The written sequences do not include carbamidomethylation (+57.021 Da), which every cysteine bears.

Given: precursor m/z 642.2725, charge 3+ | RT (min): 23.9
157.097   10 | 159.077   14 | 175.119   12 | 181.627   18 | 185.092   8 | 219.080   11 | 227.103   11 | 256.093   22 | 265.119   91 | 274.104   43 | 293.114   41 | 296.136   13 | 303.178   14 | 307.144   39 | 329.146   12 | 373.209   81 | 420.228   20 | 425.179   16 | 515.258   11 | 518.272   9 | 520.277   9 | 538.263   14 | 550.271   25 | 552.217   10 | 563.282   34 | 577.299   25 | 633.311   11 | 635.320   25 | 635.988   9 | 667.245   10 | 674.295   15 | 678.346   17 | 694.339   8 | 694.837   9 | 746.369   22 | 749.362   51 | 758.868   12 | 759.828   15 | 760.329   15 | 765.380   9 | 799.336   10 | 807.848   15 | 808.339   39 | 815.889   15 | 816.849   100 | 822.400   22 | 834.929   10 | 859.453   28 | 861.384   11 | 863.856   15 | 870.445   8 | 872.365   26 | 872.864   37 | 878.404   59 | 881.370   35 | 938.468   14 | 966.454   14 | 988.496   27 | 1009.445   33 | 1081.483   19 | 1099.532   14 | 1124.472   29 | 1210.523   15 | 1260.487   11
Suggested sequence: YENGNHEDGSGSTGFPEK
Match probability: 0.99
Modified residues: none; Calculated monoisotopic mass: 1923.7871 Da; Mass error: +4.4 ppm; Explained intensity: 45%; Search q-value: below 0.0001; Precursor neutral mass: 1923.796 Da; Stretches of unproven order: G4-N5, G9-S10, P16-K18
Ions assigned: 373.209 y3, 520.277 y4, 577.299 y5, 678.346 y6, 765.380 y7, 822.400 y8, 966.454 y10, 1081.483 y11, 1210.523 y12, 674.295 y13++, 759.828 y15++, 816.849 y16++, 881.370 y17++, 293.114 b2, 807.848 y16-H2O++, 808.339 y16-NH3++, 872.365 y17-H2O++, 872.864 y17-NH3++, 265.119 a2, 227.103 internal PE, 760.329 y15++ M+1
Likely interfering peptide: TGHEIVVDEER, charge 2, m/z 642.32; its peaks: 159.077 b2, 175.119 y1, 296.136 b3, 425.179 b4, 538.263 b5, 746.369 y6, 859.453 y7, 988.496 y8

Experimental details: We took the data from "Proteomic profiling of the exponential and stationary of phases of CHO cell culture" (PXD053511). Material from Cricetulus griseus was analysed. Cells treated briefly with cycloheximide, pelleted, RIPA lysis with sonication, semi-automated SP3 tryptic digestion; nano-LC C18 (50 cm PepMap) 140 min gradient, Orbitrap Eclipse positive-mode DDA with HCD, Orbitrap MS2. Experimental condition: strain: CHO-K1GS (non-antibody producing); material: cell pellet; medium: CD FortiCHO with 4 mM L-glutamine; treatment: cycloheximide before harvest; dose: 100 µg/ml for 5 min; time: 96 h (exponential phase). Proteins were digested with trypsin. For these measurements the instrument was Orbitrap Eclipse and fragmentation was done by HCD.